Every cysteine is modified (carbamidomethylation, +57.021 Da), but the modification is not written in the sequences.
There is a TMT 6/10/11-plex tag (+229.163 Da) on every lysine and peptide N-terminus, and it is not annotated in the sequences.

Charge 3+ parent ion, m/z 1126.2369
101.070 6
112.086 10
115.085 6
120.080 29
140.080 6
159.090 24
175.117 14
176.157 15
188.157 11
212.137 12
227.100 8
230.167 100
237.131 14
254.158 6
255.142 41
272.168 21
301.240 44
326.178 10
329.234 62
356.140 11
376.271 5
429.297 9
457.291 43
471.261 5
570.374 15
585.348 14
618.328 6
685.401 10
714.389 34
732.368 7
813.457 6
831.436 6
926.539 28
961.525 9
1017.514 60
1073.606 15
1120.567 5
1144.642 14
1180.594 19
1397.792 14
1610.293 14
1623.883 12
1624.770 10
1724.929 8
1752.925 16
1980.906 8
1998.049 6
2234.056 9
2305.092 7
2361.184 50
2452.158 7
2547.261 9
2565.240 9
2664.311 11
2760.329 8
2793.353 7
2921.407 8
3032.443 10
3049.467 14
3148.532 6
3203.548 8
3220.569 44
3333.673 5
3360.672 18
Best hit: VQQEVIFAPRPEEPFTFDWVNFQAPR, probability 0.99
Molecular formula: C156[13C]4H231N38[15N]O42
Calculated monoisotopic mass: 3375.7243 Da
Matched intensity: 67%
Residues the ladder does not order: P9-R10, P11-E12, P14-D18, Q23-A24
Peak annotations: {"y1+": 175.117, "y2+": 272.168, "y4+": 471.261, "y5+": 618.328, "y6+": 732.368, "y7+": 831.436, "y8+": 1017.514, "y13+": 1624.770, "b1+": 329.234, "b2+": 457.291, "b3+": 585.348, "b4+": 714.389, "b5+": 813.457, "b6+": 926.539, "b7+": 1073.606, "b8+": 1144.642, "b10+": 1397.792, "b12+": 1623.883, "b13+": 1752.925, "b18++": 1180.594, "y2-H2O+": 254.158, "y2-NH3+": 255.142, "y3-NH3+": 326.178, "a1+": 301.240, "a2+": 429.297, "a13+": 1724.929, "precursor-NH3+++": 1120.567, "int. PE": 227.100, "int. PEE": 356.140, "imm. Q": 101.070, "imm. R-NH3": 112.086, "imm. F": 120.080, "imm. W": 159.090, "tag ion": 230.167}

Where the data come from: The sample was prepared from Nematostella vectensis. Sample conditions: material: decellularized mesoglea (extracellular matrix). For digestion, trypsin was used. The data come from Q Exactive.